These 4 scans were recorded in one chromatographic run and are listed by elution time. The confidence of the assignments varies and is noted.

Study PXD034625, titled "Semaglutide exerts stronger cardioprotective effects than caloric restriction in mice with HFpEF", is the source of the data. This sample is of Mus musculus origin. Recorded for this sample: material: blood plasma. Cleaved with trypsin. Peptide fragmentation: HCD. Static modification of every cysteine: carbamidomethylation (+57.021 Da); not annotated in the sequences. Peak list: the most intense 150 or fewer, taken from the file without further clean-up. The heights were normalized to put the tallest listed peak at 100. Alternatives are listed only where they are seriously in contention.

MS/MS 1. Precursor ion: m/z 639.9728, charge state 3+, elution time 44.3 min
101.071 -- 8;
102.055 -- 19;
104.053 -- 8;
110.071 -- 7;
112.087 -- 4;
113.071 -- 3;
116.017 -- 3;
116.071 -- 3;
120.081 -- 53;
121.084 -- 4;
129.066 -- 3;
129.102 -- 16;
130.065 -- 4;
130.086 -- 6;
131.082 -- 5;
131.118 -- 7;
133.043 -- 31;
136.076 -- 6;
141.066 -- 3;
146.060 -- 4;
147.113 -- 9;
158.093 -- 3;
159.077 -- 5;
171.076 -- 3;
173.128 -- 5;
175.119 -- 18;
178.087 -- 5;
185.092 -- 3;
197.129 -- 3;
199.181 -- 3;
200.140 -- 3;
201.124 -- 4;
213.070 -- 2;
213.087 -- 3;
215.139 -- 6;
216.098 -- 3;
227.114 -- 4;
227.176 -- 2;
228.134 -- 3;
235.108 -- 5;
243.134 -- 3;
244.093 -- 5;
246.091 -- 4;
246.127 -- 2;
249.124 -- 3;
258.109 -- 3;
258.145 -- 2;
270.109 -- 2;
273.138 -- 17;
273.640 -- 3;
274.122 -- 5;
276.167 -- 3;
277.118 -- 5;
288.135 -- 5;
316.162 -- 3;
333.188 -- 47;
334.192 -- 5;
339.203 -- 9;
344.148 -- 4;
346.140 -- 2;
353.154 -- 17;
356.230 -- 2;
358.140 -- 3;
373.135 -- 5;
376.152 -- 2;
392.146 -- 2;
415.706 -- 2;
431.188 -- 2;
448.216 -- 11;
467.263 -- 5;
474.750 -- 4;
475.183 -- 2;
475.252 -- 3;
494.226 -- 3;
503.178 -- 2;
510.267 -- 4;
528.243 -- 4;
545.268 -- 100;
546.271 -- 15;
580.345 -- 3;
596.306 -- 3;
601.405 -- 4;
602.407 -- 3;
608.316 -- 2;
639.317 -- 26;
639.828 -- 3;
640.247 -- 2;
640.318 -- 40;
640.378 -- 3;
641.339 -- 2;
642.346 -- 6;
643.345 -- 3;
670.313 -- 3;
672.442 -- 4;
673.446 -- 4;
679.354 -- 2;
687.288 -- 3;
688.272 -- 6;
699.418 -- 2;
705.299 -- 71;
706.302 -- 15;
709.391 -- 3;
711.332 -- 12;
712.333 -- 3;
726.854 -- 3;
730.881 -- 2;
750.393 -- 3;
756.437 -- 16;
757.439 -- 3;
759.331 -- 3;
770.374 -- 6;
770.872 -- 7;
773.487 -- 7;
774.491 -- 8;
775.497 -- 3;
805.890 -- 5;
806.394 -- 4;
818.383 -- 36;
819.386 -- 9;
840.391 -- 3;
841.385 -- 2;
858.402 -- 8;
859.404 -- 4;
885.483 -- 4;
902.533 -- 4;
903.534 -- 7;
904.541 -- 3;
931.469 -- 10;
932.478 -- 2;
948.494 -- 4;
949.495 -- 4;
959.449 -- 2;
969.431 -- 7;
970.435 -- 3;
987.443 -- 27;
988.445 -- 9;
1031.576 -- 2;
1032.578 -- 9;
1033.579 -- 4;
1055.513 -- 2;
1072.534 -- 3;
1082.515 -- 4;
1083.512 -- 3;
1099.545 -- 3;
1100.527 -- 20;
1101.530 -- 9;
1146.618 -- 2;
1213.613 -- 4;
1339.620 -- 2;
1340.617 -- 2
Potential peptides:
1. NLKQ(-17.03)EDFELLCPDGTR (55%)
2. N(-17.03)LKQEDFELLCPDGTR (20%)
These differ only in where the modification sits.
Fragment assignments, taking the likeliest candidate: y5 (545.268); y6 (705.299); imm F (120.081); y3 (333.188); y7 (818.383); imm C(cam) (133.043); b8 (987.443); b9 (1100.527); imm E (102.055); y1 (175.119); y5++ (273.138); y6++ (353.154); y5 M+1 (546.271); y6 M+1 (706.302); b6 (711.332); y4 (448.216); y8 (931.469); y7 M+1 (819.386); b9 M+1 (1101.530); b8 M+1 (988.445); b3-NH3 (339.203); b7 (858.402); b8-H2O (969.431); y6-NH3 (688.272); int EL-CO (215.139); int GT (159.077); int GT-CO (131.082); int FE (277.118); int LC (274.122); b4 (467.263); y3 M+1 (334.192); y6-H2O++ (344.148); imm F M+1 (121.084); b9-H2O (1082.515); y5-NH3 (528.243); b10 (1213.613); imm R-NH3 (112.087); b7 M+1 (859.404); int FE-CO (249.124); b5 (596.306); y1-NH3 (158.093); b9-H2O M+1 (1083.512); a9 (1072.534); b2 (228.134); int LL-CO (199.181); y5++ M+1 (273.640); y2 (276.167); int PD (213.087); int PD-CO (185.092); y6-H2O (687.288); b8-H2O M+1 (970.435); b8++ (494.226); int GT-H2O (141.066); y4-NH3++ (216.098); b7-H2O (840.391); int EL (243.134); a2 (200.140); b6 M+1 (712.333); y3-NH3 (316.162); p++ (959.449); int LL (227.176); int Q(-17.03)EDF (503.178); y8 M+1 (932.478); int PDG (270.109); int EDF (392.146); b3 (356.230); int LC-CO (246.127); y4-NH3 (431.188)

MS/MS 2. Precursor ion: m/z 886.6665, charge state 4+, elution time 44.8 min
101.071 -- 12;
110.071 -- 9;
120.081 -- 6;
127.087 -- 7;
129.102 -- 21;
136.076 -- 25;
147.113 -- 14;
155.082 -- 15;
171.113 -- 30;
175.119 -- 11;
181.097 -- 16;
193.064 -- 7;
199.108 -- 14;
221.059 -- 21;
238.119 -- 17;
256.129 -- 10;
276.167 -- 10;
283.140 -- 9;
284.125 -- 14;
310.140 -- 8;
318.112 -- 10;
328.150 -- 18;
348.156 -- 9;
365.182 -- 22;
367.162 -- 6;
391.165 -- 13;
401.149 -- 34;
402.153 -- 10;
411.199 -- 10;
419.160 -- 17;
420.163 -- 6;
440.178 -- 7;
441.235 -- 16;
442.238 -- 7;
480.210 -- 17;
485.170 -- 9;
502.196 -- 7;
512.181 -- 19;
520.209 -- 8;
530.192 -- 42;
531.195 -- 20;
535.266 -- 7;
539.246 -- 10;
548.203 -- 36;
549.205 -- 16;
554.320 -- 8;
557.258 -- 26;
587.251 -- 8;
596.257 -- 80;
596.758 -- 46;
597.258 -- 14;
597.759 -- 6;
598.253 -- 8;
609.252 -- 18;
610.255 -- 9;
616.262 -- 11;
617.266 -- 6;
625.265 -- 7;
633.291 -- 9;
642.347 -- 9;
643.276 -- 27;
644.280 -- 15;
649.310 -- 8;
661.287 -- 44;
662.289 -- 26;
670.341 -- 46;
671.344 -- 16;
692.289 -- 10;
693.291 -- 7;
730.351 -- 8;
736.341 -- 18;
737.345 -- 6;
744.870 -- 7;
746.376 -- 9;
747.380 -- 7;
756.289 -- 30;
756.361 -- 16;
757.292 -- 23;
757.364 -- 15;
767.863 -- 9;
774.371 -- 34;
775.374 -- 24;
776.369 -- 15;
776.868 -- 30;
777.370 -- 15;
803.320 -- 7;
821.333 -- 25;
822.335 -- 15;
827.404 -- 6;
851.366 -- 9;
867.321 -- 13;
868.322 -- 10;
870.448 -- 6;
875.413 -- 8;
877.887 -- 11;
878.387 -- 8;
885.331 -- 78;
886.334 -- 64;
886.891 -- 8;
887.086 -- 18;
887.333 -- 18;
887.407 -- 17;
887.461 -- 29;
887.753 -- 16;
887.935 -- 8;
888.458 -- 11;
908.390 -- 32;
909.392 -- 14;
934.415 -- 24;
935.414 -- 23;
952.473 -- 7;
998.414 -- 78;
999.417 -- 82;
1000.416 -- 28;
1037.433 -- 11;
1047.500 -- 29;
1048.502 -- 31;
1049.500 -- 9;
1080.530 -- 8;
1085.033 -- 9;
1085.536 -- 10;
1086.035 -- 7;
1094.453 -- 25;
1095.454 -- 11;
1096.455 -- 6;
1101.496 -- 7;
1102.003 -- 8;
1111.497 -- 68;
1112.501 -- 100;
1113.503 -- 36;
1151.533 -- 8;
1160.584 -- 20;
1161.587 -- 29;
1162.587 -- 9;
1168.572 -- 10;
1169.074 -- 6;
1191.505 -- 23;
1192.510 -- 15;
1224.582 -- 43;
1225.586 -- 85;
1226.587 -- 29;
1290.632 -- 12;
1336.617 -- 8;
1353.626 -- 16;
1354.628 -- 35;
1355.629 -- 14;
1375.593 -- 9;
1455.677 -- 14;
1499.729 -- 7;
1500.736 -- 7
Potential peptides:
1. (+27.99)-ADDKVLPGQQYVYVLHANEPSPGEGDSNCVTR (75%)
2. ADDK(+27.99)VLPGQQYVYVLHANEPSPGEGDSNCVTR (10%)
These differ only in where the modification sits.
Fragment assignments, taking the likeliest candidate: y11++ (596.257); y11++ M+1 (596.758); b6 (670.341); y8 (908.390); b5 (557.258); imm Y (136.076); y10 (1094.453); y11 (1191.505); y6 (736.341); b6 M+1 (671.344); y11 M+1 (1192.510); int PGE (284.125); y8 M+1 (909.392); y11++ M+2 (597.258); imm Q (101.071); y10 M+1 (1095.454); y1 (175.119); y9 (1037.433); b19++ M+1 (1085.536); b5-H2O (539.246); y2 (276.167); int PGQQ (411.199); b21-NH3++ (1168.572); b19++ (1085.033); int PGQ (283.140); a6 (642.347); y7 (851.366); imm H (110.071); y13 (1375.593); b10 (1080.530); y20++ M+1 (1102.003); y11-H2O++ (587.251); y5 (649.310); b9 (952.473); y4 (535.266); b4-H2O (440.178); b19++ M+2 (1086.035); y20++ (1101.496); b21-NH3++ M+1 (1169.074); y11++ M+3 (597.759); y10 M+2 (1096.455); y6 M+1 (737.345)

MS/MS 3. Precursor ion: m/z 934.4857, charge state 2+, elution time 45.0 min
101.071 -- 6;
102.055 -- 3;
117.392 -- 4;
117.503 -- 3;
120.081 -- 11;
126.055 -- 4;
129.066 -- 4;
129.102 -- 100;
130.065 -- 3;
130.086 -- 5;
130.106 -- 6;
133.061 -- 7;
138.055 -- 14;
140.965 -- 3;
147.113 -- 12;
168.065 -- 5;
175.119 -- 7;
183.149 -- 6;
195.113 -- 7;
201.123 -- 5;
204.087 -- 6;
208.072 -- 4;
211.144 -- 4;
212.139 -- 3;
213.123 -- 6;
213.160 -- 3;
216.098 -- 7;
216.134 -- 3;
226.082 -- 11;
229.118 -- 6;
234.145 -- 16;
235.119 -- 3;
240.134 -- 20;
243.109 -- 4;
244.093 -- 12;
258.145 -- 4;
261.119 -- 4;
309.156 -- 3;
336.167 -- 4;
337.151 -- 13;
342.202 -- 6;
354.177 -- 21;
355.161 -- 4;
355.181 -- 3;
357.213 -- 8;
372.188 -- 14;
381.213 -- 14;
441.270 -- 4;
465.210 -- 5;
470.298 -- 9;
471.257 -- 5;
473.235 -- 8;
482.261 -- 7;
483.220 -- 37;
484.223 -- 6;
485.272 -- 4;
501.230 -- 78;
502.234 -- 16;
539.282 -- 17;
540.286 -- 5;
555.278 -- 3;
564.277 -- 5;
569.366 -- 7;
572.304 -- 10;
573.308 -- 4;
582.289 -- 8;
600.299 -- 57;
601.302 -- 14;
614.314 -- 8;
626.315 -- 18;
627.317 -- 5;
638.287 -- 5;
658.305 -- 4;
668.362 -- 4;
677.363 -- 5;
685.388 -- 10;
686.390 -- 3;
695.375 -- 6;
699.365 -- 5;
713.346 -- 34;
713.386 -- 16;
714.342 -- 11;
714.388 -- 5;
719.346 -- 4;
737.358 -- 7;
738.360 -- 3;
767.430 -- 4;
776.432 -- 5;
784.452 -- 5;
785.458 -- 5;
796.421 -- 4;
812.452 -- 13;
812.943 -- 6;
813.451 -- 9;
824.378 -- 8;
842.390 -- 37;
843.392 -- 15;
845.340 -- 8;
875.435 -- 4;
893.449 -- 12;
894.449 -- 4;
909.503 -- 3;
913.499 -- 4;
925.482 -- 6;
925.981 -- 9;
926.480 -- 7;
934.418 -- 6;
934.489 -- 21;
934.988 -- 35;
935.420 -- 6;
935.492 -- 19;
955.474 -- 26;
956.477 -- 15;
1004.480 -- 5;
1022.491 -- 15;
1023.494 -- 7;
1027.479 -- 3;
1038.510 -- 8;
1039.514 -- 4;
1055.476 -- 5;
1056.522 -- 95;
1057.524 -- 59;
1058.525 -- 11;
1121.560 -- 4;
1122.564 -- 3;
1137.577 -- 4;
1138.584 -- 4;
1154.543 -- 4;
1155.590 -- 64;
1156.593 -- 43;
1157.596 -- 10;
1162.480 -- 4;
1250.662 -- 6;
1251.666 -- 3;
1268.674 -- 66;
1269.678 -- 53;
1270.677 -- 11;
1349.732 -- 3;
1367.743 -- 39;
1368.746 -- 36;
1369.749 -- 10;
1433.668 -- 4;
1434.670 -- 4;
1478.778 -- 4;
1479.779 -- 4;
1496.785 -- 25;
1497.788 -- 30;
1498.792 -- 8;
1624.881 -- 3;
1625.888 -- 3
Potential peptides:
1. (+27.99)-SQKEVLVTIESSGTFSK (90%)
Modified residues: formylation on the N-terminus
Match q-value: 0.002
Stretches of unproven order: S1-Q2
Fragment assignments: y1-H2O (129.102); y10 (1056.522); b4 (501.230); y12 (1268.674); y11 (1155.590); y10 M+1 (1057.524); b5 (600.299); y12 M+1 (1269.678); y11 M+1 (1156.593); y13 (1367.743); b4-H2O (483.220); y8 (842.390); y13 M+1 (1368.746); p++ M+1 (934.988); y7 (713.346); y14 M+1 (1497.788); y9 (955.474); y14 (1496.785); b3-H2O (354.177); p++ (934.489); int KE-H2O (240.134); p++ M+2 (935.492); y6 (626.315); y5 (539.282); y2 (234.145); b6 (713.386); b4 M+1 (502.234); y8 M+1 (843.392); y9 M+1 (956.477); y3 (381.213); b5 M+1 (601.302); b3 (372.188); b7 (812.452); y1 (147.113); b2 (244.093); y12 M+2 (1270.677); b2-H2O (226.082); imm F (120.081); y10 M+2 (1058.525); a6 (685.388); y11 M+2 (1157.596); a5 (572.304); y13 M+2 (1369.749); p-NH3++ (925.981); y15++ M+1 (813.451); int KEVL (470.298); b5-H2O (582.289); y8-H2O (824.378); y10-H2O (1038.510); int KEV (357.213); y14 M+2 (1498.792); a4 (473.235); y4 (482.261); p-NH3++ M+1 (926.480); a2 (216.098); p-H2O++ (925.482); imm Q (101.071); y1-H2O M+1 (130.106); b4-H2O M+1 (484.223); y12-H2O (1250.662); int EVL (342.202); b6-H2O (695.375); int EV (229.118); y15++ (812.943); b6 M+1 (714.388); a7 (784.452); int VT (201.123); y1-NH3 (130.086); y6 M+1 (627.317); a7 M+1 (785.458); y5 M+1 (540.286); y14-H2O M+1 (1479.779); b8 (913.499); y10-H2O M+1 (1039.514); a5 M+1 (573.308); y11-H2O (1137.577); y14-H2O (1478.778); int KE (258.145); int QKEV (485.272); b3-NH3 (355.161); y11-H2O M+1 (1138.584); int EVLV (441.270); y2-H2O (216.134); y13-H2O (1349.732); int VL (213.160); imm E (102.055); y15 M+1 (1625.888); a6 M+1 (686.390); b3-H2O M+1 (355.181); y15 (1624.881); y12-H2O M+1 (1251.666)

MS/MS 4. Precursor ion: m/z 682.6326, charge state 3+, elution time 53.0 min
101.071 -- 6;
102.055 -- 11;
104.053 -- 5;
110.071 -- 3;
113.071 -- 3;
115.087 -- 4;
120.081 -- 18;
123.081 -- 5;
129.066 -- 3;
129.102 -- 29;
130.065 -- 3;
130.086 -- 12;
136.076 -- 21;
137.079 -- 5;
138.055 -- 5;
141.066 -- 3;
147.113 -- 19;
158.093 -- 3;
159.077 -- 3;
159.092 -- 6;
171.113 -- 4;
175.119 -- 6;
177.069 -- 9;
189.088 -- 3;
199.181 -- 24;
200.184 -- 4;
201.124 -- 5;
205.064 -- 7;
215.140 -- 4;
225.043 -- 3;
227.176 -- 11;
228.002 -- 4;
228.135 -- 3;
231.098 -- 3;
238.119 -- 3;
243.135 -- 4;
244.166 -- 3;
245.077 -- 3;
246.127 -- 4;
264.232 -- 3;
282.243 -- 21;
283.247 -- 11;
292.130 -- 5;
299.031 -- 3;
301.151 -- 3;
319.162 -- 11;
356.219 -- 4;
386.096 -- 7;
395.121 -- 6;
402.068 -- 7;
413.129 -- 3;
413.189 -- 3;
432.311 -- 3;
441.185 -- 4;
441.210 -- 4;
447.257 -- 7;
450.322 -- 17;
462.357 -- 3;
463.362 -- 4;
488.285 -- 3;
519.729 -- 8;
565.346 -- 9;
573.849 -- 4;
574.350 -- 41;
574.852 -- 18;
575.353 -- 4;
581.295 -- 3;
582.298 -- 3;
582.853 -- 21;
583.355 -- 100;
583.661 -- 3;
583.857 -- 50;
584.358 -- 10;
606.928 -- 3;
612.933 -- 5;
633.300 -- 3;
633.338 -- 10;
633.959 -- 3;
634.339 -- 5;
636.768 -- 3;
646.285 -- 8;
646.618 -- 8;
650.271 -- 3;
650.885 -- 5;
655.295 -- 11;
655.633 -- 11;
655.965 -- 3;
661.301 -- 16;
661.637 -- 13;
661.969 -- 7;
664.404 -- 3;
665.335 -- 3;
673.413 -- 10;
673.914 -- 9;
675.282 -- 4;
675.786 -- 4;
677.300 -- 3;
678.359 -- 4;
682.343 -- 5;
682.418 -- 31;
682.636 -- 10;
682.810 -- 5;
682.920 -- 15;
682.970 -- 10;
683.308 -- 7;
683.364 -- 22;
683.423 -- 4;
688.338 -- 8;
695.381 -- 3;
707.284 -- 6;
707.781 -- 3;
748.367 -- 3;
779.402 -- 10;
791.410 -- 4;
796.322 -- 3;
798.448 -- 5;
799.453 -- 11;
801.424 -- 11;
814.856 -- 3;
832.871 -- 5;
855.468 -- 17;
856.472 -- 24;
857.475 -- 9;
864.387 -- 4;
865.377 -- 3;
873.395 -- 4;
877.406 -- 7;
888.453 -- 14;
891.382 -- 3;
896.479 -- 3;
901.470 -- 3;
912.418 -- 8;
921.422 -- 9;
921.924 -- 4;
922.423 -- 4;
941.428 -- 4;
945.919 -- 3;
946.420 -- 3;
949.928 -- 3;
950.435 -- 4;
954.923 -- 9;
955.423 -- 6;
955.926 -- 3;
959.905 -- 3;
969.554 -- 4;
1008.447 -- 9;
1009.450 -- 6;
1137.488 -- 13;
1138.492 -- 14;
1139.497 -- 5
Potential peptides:
1. M(+15.99)GPTELLIEMEDWKGDK + a calcium ion in place of two protons (+37.947 Da) (site open) (90%)
Fragment assignments: y1-H2O (129.102); y1 (147.113); p-CH4SO+++ (661.301); y9 M+1 (1138.492); p-CH4SO+++ M+1 (661.637); y9 (1137.488); y1-NH3 (130.086); imm E (102.055); y3 (319.162); p+++ M+1 (682.970); p+++ (682.636); y5 (633.338); y8 (1008.447); y15++ (921.422); a2 (177.069); y15-H2O++ (912.418); p-CH4SO+++ M+2 (661.969); b2 (205.064); y7 (877.406); y4 (447.257); p+++ M+2 (683.308); imm W (159.092); y8 M+1 (1009.450); imm M (104.053); y9 M+2 (1139.497); y5 M+1 (634.339); y15++ M+1 (921.924); y15++ M+2 (922.423); y16++ M+1 (950.435); y6 (748.367); y16++ (949.928); b3-CH4SO (238.119); b2-CH4SO (141.066); b7 (796.322); y3-H2O (301.151)